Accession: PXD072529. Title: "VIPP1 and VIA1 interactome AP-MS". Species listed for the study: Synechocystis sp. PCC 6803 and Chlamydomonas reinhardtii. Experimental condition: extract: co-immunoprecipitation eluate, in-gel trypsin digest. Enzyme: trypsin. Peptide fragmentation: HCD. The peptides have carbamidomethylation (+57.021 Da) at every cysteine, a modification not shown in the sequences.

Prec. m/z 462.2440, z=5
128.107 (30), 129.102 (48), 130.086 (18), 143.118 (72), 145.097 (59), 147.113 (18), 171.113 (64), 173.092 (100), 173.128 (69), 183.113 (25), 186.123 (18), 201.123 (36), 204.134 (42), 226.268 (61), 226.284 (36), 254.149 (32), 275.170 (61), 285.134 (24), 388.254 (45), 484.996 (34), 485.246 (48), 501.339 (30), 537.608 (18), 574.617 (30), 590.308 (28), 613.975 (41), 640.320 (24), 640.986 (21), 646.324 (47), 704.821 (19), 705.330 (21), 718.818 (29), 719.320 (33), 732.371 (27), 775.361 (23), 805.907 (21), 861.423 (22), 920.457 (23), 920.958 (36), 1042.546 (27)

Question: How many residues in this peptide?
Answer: A total of 21 residues.

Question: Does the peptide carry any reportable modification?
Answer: The answer is no.

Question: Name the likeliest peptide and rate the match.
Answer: VTAVPTQFHFHSTSEHLLAGK
Confidence: very high, 99%
Lower-ranked matches: -

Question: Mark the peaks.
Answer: 147.113 is y1; 204.134 is y2; 275.170 is y3; 388.254 is y4; 501.339 is y5; 1042.546 is y10; 590.308 is y11^2; 732.371 is y13^2; 805.907 is y14^2; 537.608 is y14^3; 920.457 is y16^2; 613.975 is y16^3; 646.324 is y17^3; 201.123 is b2; 485.246 is b13^3; 129.102 is y1-18; 130.086 is y1-17; 186.123 is y2-18; 861.423 is y15-17^2; 183.113 is b2-18; 254.149 is b3-18; 173.128 is a2; 143.118 is int AV-28; 145.097 is int TA-28; 171.113 is int AV; 173.092 is int TA; 285.134 is int FH; 920.958 is y16^2 13C